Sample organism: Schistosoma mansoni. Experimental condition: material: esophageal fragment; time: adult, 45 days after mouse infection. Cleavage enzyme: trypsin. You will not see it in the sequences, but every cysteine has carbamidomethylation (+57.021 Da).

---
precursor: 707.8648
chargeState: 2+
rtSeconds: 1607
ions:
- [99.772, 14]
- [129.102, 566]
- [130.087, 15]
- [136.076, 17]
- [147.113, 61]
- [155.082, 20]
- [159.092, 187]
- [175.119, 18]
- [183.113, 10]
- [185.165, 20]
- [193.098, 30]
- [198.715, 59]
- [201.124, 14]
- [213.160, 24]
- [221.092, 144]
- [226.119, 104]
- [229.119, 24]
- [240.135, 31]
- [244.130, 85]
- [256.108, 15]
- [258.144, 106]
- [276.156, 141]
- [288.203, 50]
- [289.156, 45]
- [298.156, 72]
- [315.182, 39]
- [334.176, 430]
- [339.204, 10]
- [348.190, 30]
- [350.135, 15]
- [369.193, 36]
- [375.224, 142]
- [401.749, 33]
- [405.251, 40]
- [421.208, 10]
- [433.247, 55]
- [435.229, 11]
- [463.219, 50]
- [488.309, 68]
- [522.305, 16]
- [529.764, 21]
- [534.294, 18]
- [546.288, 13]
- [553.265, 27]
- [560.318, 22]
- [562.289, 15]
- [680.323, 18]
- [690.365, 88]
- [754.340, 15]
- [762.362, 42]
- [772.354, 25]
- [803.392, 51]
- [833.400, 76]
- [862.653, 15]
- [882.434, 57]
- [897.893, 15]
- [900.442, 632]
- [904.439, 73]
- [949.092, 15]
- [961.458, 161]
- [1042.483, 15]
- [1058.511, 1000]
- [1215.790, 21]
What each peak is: y1 at 175.119; y2 at 288.203; y4 at 546.288; y6 at 762.362; y7 at 833.400; y8 at 904.439; y9 at 961.458; y10 at 1058.511; y10++ at 529.764; b2 at 229.119; b3-H2O at 339.204; a2 at 201.124; int PGA at 226.119
Plausible peptides:
- IDKPGAASEEELR (0.99)
Modified residues: none | Chemical formula: C59H99N17O23 | Error: +3.6 ppm | Backbone bonds with an ion: 9 of 12 | Protein match: small monomeric GTPase (G4V709) | Residues: 136-148 | Organism: Schistosoma mansoni | Measured neutral mass: 1413.715 Da | Residues the ladder does not order: I1-D2, S8-E9